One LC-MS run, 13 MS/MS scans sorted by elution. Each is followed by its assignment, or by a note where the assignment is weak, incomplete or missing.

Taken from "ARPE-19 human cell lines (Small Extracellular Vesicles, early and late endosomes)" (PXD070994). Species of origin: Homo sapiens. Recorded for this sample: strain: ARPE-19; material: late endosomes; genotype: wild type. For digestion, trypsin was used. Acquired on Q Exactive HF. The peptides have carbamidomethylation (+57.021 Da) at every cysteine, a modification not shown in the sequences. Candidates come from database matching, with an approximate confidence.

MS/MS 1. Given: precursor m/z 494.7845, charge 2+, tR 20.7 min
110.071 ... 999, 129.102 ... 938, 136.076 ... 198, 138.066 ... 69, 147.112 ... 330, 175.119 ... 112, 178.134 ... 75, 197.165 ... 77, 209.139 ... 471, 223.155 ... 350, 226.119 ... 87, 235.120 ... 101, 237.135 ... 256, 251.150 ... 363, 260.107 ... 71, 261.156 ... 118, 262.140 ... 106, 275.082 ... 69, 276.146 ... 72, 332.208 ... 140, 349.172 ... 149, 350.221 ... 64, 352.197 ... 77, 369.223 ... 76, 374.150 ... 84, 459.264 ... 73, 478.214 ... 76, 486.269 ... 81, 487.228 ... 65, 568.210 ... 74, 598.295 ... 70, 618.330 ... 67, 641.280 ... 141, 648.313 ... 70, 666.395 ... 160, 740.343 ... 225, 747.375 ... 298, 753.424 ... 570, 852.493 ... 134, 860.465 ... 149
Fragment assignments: 147.11 (y1), 261.16 (y2), 648.31 (y5), 747.38 (y6), 860.47 (y7), 251.15 (b4^2), 129.10 (y1-H2O), 598.30 (b5-NH3), 486.27 (p-NH3^2)
Putative peptide: KLVCNINK
Chance of being right: 99%
Mods: only the fixed ones
Monoisotopic mass: 987.5535 Da
Share of listed intensity explained: 31%
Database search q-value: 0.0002
Protein: Alpha-(1,6)-fucosyltransferase (FUT8, Q9BYC5)
Organism: Homo sapiens
Observed mass: 987.554 Da
Another precursor seems to contribute: HLVYESDK (2+), giving 262.14 (y2), 349.17 (y3), 350.22 (b3), 478.21 (y4), 641.28 (y5), 740.34 (y6)

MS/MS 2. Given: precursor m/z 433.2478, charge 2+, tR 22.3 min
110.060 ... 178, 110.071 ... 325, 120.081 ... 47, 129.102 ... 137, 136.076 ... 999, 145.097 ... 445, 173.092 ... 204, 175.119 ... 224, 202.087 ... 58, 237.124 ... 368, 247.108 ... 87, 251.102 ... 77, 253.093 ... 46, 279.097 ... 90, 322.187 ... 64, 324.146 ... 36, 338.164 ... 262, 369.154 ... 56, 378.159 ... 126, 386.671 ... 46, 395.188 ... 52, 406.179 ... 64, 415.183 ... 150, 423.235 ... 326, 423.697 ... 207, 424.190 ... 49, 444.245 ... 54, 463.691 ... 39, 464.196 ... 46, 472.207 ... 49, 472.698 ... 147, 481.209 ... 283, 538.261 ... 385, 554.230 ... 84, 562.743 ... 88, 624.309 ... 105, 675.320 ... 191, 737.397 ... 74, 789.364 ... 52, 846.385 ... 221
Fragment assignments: 175.12 (y1), 322.19 (y2), 624.31 (y5), 737.40 (y6), 120.08 (imm(F))
Putative peptide: KLTSNFR
Chance of being right: 90%
Mods: none
Monoisotopic mass: 864.4818 Da
Share of listed intensity explained: 8%
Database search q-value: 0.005
Observed mass: 864.481 Da
Another precursor seems to contribute: ATYDGNHDTFR (3+), giving 173.09 (b2), 423.24 (y3), 538.26 (y4), 675.32 (y5), 789.36 (y6), 846.39 (y7)

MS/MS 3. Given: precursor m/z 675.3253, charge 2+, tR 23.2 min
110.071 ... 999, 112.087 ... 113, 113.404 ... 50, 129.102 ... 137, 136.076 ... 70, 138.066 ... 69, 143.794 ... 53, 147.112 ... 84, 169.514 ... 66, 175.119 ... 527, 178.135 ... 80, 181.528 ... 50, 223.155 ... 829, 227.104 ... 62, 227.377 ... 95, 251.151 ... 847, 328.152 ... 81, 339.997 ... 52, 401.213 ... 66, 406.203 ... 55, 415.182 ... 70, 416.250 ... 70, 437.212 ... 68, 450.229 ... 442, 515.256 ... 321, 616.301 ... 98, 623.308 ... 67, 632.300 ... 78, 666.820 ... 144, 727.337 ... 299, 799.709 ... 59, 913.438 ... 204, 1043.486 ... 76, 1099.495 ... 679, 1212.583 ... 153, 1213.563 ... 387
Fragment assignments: 175.12 (y1), 401.21 (y3), 515.26 (y4), 727.34 (y6), 913.44 (y8), 1099.50 (y10), 1212.58 (y11), 251.15 (b2), 437.21 (b4), 623.31 (b6), 223.16 (a2), 666.82 (p-NH3^2), 227.10 (PE internal), 110.07 (imm(H)), 112.09 (imm(R-NH3))
Putative peptide: HLGESVPDNPER
Chance of being right: 99%
Mods: none
Monoisotopic mass: 1348.6371 Da
Share of listed intensity explained: 71%
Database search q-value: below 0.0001
Protein: Butyrophilin subfamily 2 member A1 (BTN2A1, Q7KYR7)
Organism: Homo sapiens
Observed mass: 1348.636 Da

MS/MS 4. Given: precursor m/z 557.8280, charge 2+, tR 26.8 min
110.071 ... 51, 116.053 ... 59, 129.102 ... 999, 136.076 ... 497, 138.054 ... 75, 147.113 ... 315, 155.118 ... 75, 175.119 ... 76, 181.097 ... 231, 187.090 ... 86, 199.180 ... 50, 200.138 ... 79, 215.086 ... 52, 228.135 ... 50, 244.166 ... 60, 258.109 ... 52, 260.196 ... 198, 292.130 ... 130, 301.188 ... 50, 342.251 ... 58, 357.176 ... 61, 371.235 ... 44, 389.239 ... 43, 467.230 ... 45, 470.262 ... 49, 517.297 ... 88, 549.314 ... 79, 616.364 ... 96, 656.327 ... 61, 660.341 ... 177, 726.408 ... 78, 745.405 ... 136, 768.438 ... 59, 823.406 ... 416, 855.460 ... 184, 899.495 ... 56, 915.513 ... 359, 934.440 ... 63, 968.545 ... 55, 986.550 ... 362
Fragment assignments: 147.11 (y1), 260.20 (y2), 389.24 (y3), 517.30 (y4), 616.36 (y5), 745.41 (y6), 915.51 (y8), 986.55 (y9), 200.14 (b2), 726.41 (b7), 855.46 (b8), 968.55 (b9), 129.10 (y1-H2O), 549.31 (p-NH3^2), 357.18 (EVQ internal), 470.26 (IEVQ internal)
Putative peptide: KAGIEVQEIK
Chance of being right: 99%
Mods: none
Monoisotopic mass: 1113.6394 Da
Share of listed intensity explained: 55%
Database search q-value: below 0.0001
Protein: Peptidyl-glycine alpha-amidating monooxygenase (PAM, P19021)
Organism: Homo sapiens
Observed mass: 1113.641 Da

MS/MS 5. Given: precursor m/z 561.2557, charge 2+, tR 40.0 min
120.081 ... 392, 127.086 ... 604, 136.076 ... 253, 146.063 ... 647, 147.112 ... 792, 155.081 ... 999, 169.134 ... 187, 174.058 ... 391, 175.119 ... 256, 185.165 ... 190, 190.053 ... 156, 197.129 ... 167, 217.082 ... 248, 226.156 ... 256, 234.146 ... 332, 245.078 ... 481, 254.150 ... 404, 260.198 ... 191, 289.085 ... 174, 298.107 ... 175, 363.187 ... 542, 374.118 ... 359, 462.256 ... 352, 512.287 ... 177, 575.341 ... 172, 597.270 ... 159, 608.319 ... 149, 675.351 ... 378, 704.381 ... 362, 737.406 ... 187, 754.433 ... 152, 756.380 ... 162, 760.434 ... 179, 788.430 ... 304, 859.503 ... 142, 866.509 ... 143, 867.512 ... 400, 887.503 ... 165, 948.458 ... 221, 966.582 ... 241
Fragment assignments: 147.11 (y1), 363.19 (y3), 462.26 (y4), 575.34 (y5), 704.38 (y6), 948.46 (y8), 174.06 (b1), 289.09 (b2), 146.06 (a1), 374.12 (DEE internal)
Putative peptide: (ac)-MDEEIVSEK
Chance of being right: 99%
Mods: acetylation on the N-terminus
Monoisotopic mass: 1120.4958 Da
Share of listed intensity explained: 33%
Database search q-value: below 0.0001
Protein: Sodium/hydrogen exchanger 6 (SLC9A6, Q92581)
Organism: Homo sapiens
Observed mass: 1120.497 Da

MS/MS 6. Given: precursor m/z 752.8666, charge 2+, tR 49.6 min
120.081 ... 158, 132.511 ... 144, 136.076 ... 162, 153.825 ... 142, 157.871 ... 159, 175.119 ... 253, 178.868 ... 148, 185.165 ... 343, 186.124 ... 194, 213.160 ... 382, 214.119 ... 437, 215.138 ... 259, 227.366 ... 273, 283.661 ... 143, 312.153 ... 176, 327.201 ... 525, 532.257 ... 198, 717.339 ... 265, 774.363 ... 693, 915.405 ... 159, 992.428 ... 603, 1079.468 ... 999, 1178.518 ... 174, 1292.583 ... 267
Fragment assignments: 175.12 (y1), 532.26 (y4), 717.34 (y7), 774.36 (y8), 992.43 (y10), 1079.47 (y11), 1178.52 (y12), 1292.58 (y13), 213.16 (b2), 327.20 (b3), 185.17 (a2), 186.12 (VN-CO internal), 214.12 (VN internal)
Putative peptide: LVNVSSMGGGAPMER
Chance of being right: 99%
Mods: none
Monoisotopic mass: 1503.7174 Da
Share of listed intensity explained: 73%
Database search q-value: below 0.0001
Protein: 17-beta-hydroxysteroid dehydrogenase type 2 (HSD17B2, P37059)
Organism: Homo sapiens
Observed mass: 1503.719 Da

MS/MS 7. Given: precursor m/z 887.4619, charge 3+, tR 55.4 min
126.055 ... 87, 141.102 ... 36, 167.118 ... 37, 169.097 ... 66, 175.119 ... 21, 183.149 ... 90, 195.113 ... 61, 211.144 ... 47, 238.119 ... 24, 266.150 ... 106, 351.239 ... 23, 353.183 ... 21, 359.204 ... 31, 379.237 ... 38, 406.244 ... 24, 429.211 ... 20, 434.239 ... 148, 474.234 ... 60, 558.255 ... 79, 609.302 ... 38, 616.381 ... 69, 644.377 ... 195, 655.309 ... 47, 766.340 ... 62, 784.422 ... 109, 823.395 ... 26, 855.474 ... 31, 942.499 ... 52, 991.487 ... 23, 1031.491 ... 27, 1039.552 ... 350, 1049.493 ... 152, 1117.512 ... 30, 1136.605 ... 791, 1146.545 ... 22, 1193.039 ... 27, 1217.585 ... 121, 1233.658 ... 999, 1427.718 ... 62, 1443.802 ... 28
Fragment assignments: 175.12 (y1), 359.20 (y3), 855.47 (y8), 942.50 (y9), 1039.55 (y10), 1136.61 (y11), 1233.66 (y12), 1443.80 (y14), 655.31 (b6), 1049.49 (b10), 1146.55 (b11), 1217.59 (b12), 1427.72 (b14), 474.23 (b5-H2O), 766.34 (b7-H2O), 1031.49 (b10-H2O), 141.10 (PA-CO internal), 167.12 (PP-CO internal), 169.10 (PA internal), 183.15 (PL-CO internal), 195.11 (PP internal), 211.14 (PL internal), 266.15 (PPA internal), 353.18 (PPSA internal), 379.24 (PAPL internal), 429.21 (PPAY internal), 434.24 (PPAPA internal), 558.26 (PPAYE internal)
Putative peptide: EPPPAYEPPAPAPLPPPSAPSLQPSR
Chance of being right: 90%
Mods: none
Monoisotopic mass: 2659.3646 Da
Share of listed intensity explained: 84%
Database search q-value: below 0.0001
Protein: Secretory carrier-associated membrane protein 3 (SCAMP3, O14828)
Organism: Homo sapiens
Observed mass: 2659.364 Da

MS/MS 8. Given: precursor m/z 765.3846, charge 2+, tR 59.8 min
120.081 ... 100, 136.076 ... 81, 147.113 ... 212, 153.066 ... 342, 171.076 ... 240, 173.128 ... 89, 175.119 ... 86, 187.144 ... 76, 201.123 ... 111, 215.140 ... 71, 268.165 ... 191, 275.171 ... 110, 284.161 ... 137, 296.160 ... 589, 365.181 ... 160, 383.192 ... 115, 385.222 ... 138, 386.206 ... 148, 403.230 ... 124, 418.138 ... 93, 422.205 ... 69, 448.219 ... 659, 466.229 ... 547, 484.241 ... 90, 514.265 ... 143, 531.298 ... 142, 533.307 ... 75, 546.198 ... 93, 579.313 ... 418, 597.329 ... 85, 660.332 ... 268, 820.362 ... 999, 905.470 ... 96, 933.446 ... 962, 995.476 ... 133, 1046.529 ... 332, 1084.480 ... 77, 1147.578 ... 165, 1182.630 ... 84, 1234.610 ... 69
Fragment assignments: 147.11 (y1), 275.17 (y2), 403.23 (y3), 660.33 (y5), 820.36 (y6), 933.45 (y7), 1046.53 (y8), 1147.58 (y9), 1234.61 (y10), 296.16 (b3), 383.19 (b4), 484.24 (b5), 597.33 (b6), 385.22 (y3-H2O), 386.21 (y3-NH3), 514.27 (y4-NH3), 365.18 (b4-H2O), 466.23 (b5-H2O), 579.31 (b6-H2O), 268.17 (a3), 173.13 (LS-CO internal), 187.14 (TL-CO internal), 201.12 (LS internal), 215.14 (TL internal), 418.14 (CEQ internal), 546.20 (CEQQ internal)
Putative peptide: (pyro)-QALSTLLCEQQQK
Chance of being right: 99%
Mods: cyclisation to pyroglutamate on the N-terminus
Monoisotopic mass: 1528.7555 Da
Share of listed intensity explained: 73%
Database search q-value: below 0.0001
Protein: Solute carrier family 38 member 10 (SLC38A10, Q9HBR0)
Organism: Homo sapiens
Observed mass: 1528.755 Da

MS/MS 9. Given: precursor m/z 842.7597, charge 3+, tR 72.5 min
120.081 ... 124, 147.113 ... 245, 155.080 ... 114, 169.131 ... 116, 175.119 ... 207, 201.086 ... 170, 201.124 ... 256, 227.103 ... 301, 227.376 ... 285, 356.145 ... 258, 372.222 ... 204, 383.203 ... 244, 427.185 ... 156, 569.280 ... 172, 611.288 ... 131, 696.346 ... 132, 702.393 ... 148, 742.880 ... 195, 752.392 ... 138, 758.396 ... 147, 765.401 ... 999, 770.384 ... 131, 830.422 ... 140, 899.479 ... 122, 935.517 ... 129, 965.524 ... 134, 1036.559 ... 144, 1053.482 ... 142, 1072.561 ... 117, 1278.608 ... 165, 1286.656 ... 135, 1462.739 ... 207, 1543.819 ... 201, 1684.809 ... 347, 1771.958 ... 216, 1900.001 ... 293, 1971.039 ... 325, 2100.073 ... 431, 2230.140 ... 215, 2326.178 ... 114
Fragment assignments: 175.12 (y1), 569.28 (y5), 765.40 (y7), 383.20 (y7^2), 935.52 (y9), 1543.82 (y15), 1771.96 (y17), 1900.00 (y18), 1971.04 (y19), 2100.07 (y20), 2326.18 (y22), 201.09 (b2), 427.19 (b4), 155.08 (PG internal), 227.10 (PE internal), 356.15 (PEE internal)
Putative peptide: EAPEEAQLDRPGQGIAVPVGEAHR
Chance of being right: 90%
Mods: none
Monoisotopic mass: 2525.2623 Da
Share of listed intensity explained: 51%
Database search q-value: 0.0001
Protein: Solute carrier family 38 member 10 (SLC38A10, Q9HBR0)
Organism: Homo sapiens
Observed mass: 2525.257 Da

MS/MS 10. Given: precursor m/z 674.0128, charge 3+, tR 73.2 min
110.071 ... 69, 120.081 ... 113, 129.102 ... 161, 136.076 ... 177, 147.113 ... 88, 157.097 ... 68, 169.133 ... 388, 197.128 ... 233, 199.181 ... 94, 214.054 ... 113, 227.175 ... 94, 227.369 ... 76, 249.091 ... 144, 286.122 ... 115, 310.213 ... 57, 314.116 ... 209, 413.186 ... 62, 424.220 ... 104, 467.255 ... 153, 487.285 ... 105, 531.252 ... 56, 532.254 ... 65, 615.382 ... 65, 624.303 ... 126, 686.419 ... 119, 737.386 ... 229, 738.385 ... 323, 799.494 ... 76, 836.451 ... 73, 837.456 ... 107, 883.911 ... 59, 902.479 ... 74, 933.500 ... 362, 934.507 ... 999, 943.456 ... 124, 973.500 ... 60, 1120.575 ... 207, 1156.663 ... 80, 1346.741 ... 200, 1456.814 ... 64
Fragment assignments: 147.11 (y1), 487.29 (y5), 615.38 (y6), 686.42 (y7), 799.49 (y8), 1156.66 (y11), 1456.81 (y15), 249.09 (b2), 129.10 (y1-H2O)
Putative peptide: TM(ox)SEVGGSVEDLIAKGPVSK
Chance of being right: 90%
Mods: oxidation on M2
Monoisotopic mass: 2019.0194 Da
Share of listed intensity explained: 15%
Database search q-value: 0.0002
Protein: Cathepsin D (CTSD, P07339)
Organism: Homo sapiens
Observed mass: 2019.017 Da

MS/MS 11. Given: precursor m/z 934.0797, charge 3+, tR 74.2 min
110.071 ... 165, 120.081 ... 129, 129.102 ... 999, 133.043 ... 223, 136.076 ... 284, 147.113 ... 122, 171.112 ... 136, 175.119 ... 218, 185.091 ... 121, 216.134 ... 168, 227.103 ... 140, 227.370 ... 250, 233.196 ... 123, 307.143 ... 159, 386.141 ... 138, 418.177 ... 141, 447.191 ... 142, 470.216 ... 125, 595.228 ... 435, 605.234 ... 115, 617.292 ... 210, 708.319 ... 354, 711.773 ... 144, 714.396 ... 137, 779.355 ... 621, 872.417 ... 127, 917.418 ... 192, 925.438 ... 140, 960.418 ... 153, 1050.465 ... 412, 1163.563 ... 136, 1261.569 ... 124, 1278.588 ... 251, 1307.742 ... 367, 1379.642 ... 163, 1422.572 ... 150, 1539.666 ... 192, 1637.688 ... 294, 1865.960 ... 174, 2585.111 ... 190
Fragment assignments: 147.11 (y1), 307.14 (y2), 595.23 (y4), 708.32 (y5), 779.36 (y6), 1050.47 (y9), 1163.56 (y10), 1278.59 (y11), 1379.64 (y12), 1539.67 (y13), 2585.11 (y22), 216.13 (b2), 960.42 (b8), 1261.57 (b11), 1637.69 (b14), 129.10 (y1-H2O), 418.18 (y3-NH3), 171.11 (VA internal), 185.09 (SP internal), 227.10 (PE internal), 133.04 (imm(C(cam)))
Putative peptide: KSPECDKDTSICTDLDGVALCQCK
Chance of being right: 99%
Mods: only the fixed ones
Monoisotopic mass: 2799.2184 Da
Share of listed intensity explained: 62%
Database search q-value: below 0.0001
Protein: Protein HEG homolog 1 (HEG1, Q9ULI3)
Organism: Homo sapiens
Observed mass: 2799.217 Da

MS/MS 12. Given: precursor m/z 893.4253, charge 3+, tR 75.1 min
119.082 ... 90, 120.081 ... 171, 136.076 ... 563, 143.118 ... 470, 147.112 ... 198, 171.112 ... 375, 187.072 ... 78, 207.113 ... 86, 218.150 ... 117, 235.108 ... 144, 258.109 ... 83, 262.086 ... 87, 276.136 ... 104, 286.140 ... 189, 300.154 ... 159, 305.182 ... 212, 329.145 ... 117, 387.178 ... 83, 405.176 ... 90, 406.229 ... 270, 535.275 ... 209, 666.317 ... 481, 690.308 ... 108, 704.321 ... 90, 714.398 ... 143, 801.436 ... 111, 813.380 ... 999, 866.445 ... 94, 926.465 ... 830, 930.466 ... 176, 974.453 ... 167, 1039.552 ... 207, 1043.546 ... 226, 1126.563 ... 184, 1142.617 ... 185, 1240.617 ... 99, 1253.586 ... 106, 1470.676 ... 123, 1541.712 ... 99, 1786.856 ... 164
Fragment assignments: 147.11 (y1), 714.40 (y6), 801.44 (y7), 930.47 (y8), 1043.55 (y9), 1142.62 (y10), 1786.86 (y16), 286.14 (GID internal), 120.08 (imm(F)), 136.08 (imm(Y))
Putative peptide: TGIDNPM(ox)FDTEEGIVLESPHYAVK
Chance of being right: 90%
Mods: oxidation on M7
Monoisotopic mass: 2677.2581 Da
Share of listed intensity explained: 25%
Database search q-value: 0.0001
Protein: Protein PALS1 (PALS1, Q8N3R9)
Organism: Homo sapiens
Observed mass: 2677.254 Da
Another precursor seems to contribute: AVEFQEAQAYADDNSLLFMETSAK (3+), giving 171.11 (b2), 218.15 (y2), 300.15 (b3), 305.18 (y3), 406.23 (y4), 704.32 (b6), 813.38 (y7), 926.47 (y8), 974.45 (b9), 1039.55 (y9), 1240.62 (y11), 1470.68 (y13), 1541.71 (y14)

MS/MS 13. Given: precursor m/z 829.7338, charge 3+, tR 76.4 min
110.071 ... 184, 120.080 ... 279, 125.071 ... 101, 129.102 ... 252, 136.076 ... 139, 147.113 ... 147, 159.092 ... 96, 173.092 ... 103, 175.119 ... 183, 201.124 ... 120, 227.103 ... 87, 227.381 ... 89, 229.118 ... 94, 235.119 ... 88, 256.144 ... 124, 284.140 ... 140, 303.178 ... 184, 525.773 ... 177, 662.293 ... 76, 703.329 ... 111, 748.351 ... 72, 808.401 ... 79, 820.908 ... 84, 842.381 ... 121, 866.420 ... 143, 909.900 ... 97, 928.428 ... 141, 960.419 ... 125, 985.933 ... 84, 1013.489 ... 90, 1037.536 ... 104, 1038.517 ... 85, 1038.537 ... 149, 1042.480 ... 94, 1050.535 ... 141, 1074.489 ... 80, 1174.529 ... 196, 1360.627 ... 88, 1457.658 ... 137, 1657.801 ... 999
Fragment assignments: 175.12 (y1), 303.18 (y2), 1050.54 (y9), 525.77 (y9^2), 662.29 (b7-CH4SO), 808.40 (p-CH4SO^3), 110.07 (imm(H))
Putative peptide: SAM(ox)AHDPISPVLSDPHLDAVDQR
Chance of being right: 60%
Observed mass: 2486.180 Da